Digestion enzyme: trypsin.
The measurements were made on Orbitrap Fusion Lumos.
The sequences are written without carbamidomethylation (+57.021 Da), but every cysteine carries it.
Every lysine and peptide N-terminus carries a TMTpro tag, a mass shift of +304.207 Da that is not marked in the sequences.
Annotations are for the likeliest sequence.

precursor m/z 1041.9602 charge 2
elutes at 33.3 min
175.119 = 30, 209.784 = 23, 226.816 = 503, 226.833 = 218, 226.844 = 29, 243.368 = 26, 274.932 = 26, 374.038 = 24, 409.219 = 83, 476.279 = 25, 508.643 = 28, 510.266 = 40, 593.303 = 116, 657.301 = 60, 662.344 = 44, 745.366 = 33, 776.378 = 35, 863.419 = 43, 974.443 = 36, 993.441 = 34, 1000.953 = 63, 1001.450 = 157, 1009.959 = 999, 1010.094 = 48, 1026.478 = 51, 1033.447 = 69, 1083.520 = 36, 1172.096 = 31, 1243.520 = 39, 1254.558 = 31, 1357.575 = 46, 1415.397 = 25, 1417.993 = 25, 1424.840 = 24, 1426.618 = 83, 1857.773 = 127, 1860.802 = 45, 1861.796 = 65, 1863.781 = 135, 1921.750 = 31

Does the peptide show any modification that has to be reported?
Yes, record oxidation on M13.

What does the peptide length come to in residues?
17 residues long.

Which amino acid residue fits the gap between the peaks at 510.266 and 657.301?
The spacing comes out at 147.035. That corresponds to methionine (M) with oxidation, residue mass 147.035.

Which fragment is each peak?
y1 +R	175.119
y3 +YA	409.219
y4 +T	510.266
y5 +M[Oxidation]	657.301
b2 +GN	476.279
b4 +GE	662.344
b5 +N	776.378
b6 +S	863.419
b7 +Y	1026.478
b10 +GGN	1254.558
b12 +GD	1426.618
y5-CH4SO	593.303
y10-CH4SO	993.441
y13-CH4SO	1357.575
parent-CH4SO 2+	1009.959
parent-NH3 2+	1033.447

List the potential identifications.
GNGENSYGGNGDM[Oxidation]TYAR
Estimated confidence: very high, 99%